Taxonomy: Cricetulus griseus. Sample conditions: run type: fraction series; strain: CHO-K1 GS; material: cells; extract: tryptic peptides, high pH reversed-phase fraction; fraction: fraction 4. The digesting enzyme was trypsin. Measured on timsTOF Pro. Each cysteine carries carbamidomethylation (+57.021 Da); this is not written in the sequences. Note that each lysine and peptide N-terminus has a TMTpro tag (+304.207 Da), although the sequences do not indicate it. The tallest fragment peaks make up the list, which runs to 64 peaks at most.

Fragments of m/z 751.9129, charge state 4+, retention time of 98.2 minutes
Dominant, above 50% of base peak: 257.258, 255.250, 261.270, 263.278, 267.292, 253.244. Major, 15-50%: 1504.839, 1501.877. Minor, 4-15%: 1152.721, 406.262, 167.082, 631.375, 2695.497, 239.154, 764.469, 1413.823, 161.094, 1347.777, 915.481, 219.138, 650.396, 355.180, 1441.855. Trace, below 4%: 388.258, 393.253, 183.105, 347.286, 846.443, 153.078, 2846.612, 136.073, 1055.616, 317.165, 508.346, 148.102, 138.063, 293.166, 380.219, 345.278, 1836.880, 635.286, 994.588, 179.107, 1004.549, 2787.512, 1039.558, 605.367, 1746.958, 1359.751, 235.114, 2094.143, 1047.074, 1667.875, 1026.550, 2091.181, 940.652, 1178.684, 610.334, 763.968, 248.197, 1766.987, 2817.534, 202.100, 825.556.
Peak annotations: 1152.721 y5; 406.262 b1; 631.375 b3; 1413.823 y7; 915.481 b6-18; 650.396 y6^2; 508.346 y2; 1004.549 b7; 940.652 y3; 763.968 y8^2
Possible peptides:
#1 TPQQSSASQQMLNFPDKGK (confidence 0.90)
Elemental formula: C112[13C]21H217N29[15N]6O40S
Monoisotopic mass: 3003.6269 Da
Mass error: -1.5 ppm
From protein: SWI/SNF complex subunit SMARCC2 isoform X20 (Smarcc2, A0A9J7J9G1)
Position in protein: 553-571
Species: Cricetulus griseus
Observed mass: 3003.622 Da
Order taken from the database: P2-Q3, Q4-A7, S8-M11, P15-D16, G18-K19